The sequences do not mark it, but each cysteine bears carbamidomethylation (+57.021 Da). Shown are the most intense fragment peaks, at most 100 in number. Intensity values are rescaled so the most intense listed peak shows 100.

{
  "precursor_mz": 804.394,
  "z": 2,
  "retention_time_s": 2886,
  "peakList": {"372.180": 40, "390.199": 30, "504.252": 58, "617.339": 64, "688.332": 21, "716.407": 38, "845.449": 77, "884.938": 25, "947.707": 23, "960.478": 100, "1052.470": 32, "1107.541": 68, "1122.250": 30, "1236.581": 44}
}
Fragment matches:
504.252,y4
617.339,y5
716.407,y6
845.449,y7
960.478,y8
1107.541,y9
1236.581,y10
Putative peptide: [Gln->pyro-Glu]-QLFEFDEVLNSQR, 99%
PTMs: cyclisation to pyroglutamate on the N-terminus | Theoretical neutral mass: 1606.7627 Da | Intensity explained: 69% | Measured neutral mass: 1606.773 Da

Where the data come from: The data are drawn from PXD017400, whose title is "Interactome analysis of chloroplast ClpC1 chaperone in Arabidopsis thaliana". The material is from Arabidopsis thaliana. Recorded for this sample: material: rosette leaf, StrepTactin affinity eluate. The digestion used trypsin. Tandem mass spectra were obtained on Q Exactive.